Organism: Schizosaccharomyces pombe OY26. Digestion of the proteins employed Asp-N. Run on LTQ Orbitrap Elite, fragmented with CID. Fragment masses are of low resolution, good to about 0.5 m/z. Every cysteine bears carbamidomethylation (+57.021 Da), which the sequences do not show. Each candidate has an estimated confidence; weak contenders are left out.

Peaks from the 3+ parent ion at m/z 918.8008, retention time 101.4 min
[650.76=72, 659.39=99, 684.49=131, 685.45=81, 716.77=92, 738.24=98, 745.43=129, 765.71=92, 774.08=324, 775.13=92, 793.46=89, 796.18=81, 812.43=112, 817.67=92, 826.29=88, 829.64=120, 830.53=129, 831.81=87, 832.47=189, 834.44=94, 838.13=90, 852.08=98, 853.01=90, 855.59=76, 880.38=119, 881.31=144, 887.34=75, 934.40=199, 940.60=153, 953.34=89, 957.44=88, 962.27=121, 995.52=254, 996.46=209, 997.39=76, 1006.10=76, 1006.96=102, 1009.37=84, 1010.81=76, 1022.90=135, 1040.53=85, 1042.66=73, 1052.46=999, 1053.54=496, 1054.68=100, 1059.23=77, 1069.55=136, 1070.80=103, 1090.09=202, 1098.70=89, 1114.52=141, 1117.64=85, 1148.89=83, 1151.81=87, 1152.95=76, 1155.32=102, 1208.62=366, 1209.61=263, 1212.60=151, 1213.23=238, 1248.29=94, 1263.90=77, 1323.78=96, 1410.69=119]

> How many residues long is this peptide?
23 residues.

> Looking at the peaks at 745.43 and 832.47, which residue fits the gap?
Delta = 87.04; match: serine (S) (residue mass 87.03).

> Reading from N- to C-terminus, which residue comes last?
K, lysine.

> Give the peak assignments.
745.43	y6+
832.47	y7+ +S
995.52	y8+ +Y
1052.46	y9+ +G
1208.62	y11+ +GV
1323.78	y12+ +D
1410.69	y13+ +S
1114.52	y19++
1263.90	y21++ +LW
812.43	b6+
940.60	b7+ +K
1069.55	b8+ +E
774.08	b12++
852.08	b14++ +GV
1098.70	b18++
1155.32	b19++ +I
1212.60	b20++ +D
1248.29	b21++ +A
1053.54	y9+ isotope
1209.61	y11+ isotope

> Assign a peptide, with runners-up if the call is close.
DILWRQKEQFSDGVGYSWIDALK
Estimated confidence: 0.99

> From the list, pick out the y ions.
y6, y7, y8, y9, y11, y12, y13, y19 and y21.